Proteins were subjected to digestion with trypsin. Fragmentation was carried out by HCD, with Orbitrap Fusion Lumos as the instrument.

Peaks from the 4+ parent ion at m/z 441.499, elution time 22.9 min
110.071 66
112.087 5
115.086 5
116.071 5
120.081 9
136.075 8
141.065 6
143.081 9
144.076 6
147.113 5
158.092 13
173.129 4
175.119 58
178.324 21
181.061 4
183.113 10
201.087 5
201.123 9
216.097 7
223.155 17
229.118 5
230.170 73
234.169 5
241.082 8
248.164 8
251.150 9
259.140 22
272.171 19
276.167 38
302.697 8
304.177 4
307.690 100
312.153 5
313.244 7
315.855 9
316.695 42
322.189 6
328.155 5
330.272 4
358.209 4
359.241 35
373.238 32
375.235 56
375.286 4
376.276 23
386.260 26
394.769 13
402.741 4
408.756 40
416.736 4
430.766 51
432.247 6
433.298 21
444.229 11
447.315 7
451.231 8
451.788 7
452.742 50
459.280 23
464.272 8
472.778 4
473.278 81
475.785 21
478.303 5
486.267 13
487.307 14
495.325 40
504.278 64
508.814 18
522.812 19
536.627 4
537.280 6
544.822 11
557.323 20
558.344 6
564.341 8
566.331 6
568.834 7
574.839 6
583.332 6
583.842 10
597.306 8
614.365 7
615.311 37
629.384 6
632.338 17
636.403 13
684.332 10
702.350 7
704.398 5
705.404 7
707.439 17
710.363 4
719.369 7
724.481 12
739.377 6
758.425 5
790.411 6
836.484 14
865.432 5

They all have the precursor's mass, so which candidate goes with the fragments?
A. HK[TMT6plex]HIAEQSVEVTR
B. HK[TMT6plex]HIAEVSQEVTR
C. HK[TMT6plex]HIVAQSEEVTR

B, peptide HK[TMT6plex]HIAEVSQEVTR.

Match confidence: 99%
Ion assignments:
110.071	imm(H)
112.087	imm(R-NH3)
158.092	y(1)-NH3+
173.129	internal-VT-CO
175.119	y(1)+
183.113	internal-VT-H2O
201.087	internal-AE
201.123	internal-VT
216.097	internal-SQ
223.155	internal-HI-CO
229.118	internal-EV
230.170	intact tag
248.164	b(2)++
251.150	internal-HI
259.140	y(2)-NH3+
276.167	y(2)+
307.690	b(3)-H2O++
315.855	b(6)+++
316.695	b(3)++
322.189	internal-HIA
358.209	y(3)-NH3+
373.238	b(4)++
375.235	y(3)+
408.756	b(5)++
451.231	internal-HIAE
464.272	b(6)-H2O++
473.278	b(6)++
478.303	b(2)-NH3+
486.267	y(4)-H2O+
495.325	b(2)+
504.278	y(4)+
522.812	b(7)++
557.323	b(8)-H2O++
566.331	b(8)++
615.311	y(5)-NH3+
632.338	y(5)+
702.350	y(6)-NH3+
719.369	y(6)+